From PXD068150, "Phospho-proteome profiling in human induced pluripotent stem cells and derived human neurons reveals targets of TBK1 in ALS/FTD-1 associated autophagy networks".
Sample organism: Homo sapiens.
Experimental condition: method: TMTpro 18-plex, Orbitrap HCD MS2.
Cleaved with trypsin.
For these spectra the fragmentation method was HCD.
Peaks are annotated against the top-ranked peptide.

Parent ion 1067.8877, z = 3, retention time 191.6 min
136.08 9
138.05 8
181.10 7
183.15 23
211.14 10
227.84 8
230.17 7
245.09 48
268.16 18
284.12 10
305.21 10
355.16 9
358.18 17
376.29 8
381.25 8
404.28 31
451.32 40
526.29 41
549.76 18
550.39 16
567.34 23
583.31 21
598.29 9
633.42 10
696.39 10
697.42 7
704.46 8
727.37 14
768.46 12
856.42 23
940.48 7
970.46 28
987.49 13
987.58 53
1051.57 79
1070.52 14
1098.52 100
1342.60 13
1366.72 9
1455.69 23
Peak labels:
451.32 y1
550.39 y2
697.42 y3
768.46 y4
1051.57 y7
526.29 y7(2+)
1366.72 y10
404.28 b1
567.34 b2
727.37 b3
856.42 b4
970.46 b5
1098.52 b6
1342.60 b8
1455.69 b9
633.42 y3-CH4SO
704.46 y4-CH4SO
987.58 y7-CH4SO
376.29 a1
1070.52 a6
183.15 internal LP-CO
211.14 internal LP
245.09 internal PM[Oxidation]
268.16 internal PIG
284.12 internal PGE
355.16 internal PGEA
358.18 internal PM[Oxidation]L
381.25 internal LPIG
583.31 internal PIGLSD
136.08 immonium Y
305.21 intact tag
Leading candidate: [TMTpro]-VYC[Carbamidomethyl]ENQPM[Oxidation]LPIGLSDIPGEAM[Oxidation]VK[TMTpro] (prob. 99%)
Elemental formula: C128[13C]14H231N29[15N]4O43S3
Calculated mass: 3200.6417 Da
Matched intensity: 90%
Cleavages seen: 14 of 22
From protein: Casein kinase II subunit beta (CSNK2B, P67870)
Protein's organism: Homo sapiens
Residues the ladder does not order: P7-M8, P10-L13, S14-I16, P17-E19